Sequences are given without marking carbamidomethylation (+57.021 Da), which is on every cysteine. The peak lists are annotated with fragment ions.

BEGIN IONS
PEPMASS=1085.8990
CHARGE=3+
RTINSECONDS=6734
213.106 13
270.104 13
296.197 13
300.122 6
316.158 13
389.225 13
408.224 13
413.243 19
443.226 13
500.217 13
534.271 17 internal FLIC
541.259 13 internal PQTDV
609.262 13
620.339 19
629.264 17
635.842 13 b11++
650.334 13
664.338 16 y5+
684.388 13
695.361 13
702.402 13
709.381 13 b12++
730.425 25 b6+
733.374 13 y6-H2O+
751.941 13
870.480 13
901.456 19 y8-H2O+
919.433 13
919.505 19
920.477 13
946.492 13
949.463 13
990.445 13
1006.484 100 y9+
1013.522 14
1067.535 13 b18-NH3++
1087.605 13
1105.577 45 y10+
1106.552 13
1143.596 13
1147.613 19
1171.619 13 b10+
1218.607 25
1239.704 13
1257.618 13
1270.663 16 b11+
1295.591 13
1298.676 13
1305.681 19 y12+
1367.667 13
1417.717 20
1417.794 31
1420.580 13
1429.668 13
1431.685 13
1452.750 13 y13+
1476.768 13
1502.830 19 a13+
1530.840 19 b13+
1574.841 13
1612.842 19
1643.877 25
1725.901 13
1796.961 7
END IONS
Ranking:
* LRPLSYPQTDVFLICFSLVSPASFENVR - 90%
PTMs: only the fixed ones
Calculated mass: 3254.6798 Da
Precursor mass error: -1.4 ppm
Matched intensity: 36%
Backbone bonds with an ion: 10 of 27

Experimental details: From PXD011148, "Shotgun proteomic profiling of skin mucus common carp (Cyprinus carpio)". This one is from Cyprinus carpio. Experimental condition: material: skin mucus; treatment: Ichthyophthirius multifiliis exposure by cohabitation; time: 1 day post-exposure; group: exposed 1 day. The protease here was trypsin. The peptides were measured on TripleTOF 5600.